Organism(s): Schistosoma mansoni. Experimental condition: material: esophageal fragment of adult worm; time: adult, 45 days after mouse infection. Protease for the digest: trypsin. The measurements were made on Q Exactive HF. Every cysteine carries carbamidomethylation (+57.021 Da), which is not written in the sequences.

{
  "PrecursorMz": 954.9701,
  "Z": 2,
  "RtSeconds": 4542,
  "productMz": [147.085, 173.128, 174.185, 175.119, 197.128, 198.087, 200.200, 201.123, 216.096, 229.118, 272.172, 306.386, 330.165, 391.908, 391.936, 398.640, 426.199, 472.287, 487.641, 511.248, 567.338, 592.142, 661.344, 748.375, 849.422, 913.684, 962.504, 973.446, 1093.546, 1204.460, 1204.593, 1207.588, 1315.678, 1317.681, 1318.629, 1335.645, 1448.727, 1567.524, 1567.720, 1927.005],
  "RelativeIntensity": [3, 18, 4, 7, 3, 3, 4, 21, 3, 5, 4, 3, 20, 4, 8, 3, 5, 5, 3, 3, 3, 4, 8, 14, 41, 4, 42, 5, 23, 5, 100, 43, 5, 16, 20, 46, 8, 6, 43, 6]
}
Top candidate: TVEMLQNMITSGMNIAR
Confidence in the match: firm, 99%
Formula: C78H137N23O26S3
Calculated mass: 1907.9267 Da
Error: -0.6 ppm
Bond coverage: 11 of 16
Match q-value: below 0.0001
Protein match: Pyruvate kinase (A0A3Q0KH21)
Protein positions: 72-88
Precursor neutral mass: 1907.926 Da
Stretches of unproven order: T1-V2, G12-A16
Annotation: 175.119 [y1], 661.344 [y6], 748.375 [y7], 849.422 [y8], 962.504 [y9], 1093.546 [y10], 1207.588 [y11], 1335.645 [y12], 1448.727 [y13], 201.123 [b2], 330.165 [b3], 1318.629 [y12-NH3], 173.128 [a2], 229.118 [VE internal]